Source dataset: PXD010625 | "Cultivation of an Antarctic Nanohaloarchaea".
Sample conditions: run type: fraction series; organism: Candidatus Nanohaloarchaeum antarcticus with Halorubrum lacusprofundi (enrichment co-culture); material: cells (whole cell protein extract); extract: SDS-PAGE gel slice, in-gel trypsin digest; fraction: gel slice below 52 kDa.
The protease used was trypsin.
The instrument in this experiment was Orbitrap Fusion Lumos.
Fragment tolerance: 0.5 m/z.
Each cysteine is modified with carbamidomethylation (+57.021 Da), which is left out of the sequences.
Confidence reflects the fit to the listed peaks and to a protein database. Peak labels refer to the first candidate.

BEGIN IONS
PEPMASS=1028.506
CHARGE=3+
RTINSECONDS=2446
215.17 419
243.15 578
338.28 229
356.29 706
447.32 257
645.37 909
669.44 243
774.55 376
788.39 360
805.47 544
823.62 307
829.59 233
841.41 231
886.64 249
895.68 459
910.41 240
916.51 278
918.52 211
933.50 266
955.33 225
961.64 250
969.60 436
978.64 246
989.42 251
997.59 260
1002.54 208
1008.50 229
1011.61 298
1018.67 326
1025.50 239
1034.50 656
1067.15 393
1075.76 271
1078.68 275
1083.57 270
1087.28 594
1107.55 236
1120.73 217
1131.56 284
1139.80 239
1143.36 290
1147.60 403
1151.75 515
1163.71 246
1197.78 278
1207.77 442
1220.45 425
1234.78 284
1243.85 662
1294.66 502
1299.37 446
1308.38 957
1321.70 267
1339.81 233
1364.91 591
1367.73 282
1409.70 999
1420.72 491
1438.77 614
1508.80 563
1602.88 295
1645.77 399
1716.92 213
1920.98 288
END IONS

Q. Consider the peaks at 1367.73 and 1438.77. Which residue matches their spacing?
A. The residue matching the gap of 71.04 is alanine (A), residue mass 71.04.

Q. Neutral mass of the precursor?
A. It is 3082.496 Da, since (m/z − 1.00728) × 3 gives that value.

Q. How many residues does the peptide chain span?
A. Residue count: 26.

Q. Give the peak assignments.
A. 447.32 -> y3 +WNK | 645.37 -> y5 +PT | 805.47 -> y6 +C | 933.50 -> y7 +Q | 1034.50 -> y8 +T | 1147.60 -> y9 +L | 1294.66 -> y10 +F | 1409.70 -> y11 +D | 1508.80 -> y12 +V | 1645.77 -> y13 +H | 823.62 -> y13 2+ | 1716.92 -> y14 +A | 1920.98 -> y16 +GF | 1018.67 -> y17 2+ +D | 1087.28 -> y18 2+ +H | 1151.75 -> y19 2+ +E | 1243.85 -> y21 2+ +AI | 1308.38 -> y22 2+ +E | 1364.91 -> y23 2+ +I | 910.41 -> y23 3+ | 243.15 -> b2 +EI | 356.29 -> b3 +L | 669.44 -> b6 +IEA | 1163.71 -> b10 | 1367.73 -> b12 +GF | 1438.77 -> b13 +A | 788.39 -> b14 2+ +H | 895.68 -> b16 2+ +VD | 1025.50 -> b18 2+ +FL | 1220.45 -> b21 2+ +TQC | 916.51 -> y7-NH3 | 1234.78 -> y21-H2O 2+ | 338.28 -> b3-H2O | 886.64 -> b16-H2O 2+ | 1067.15 -> b19-H2O 2+ | 215.17 -> a2 | 1339.81 -> a12 | 1131.56 -> b20-NH3 2+ or b20-H2O 2+ | 1420.72 -> b13-H2O or y24 2+

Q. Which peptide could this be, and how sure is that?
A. EILIEAIEHDGFAHVDFLTQCPTWNK
Conf.: 99%

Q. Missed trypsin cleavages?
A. Count: 0.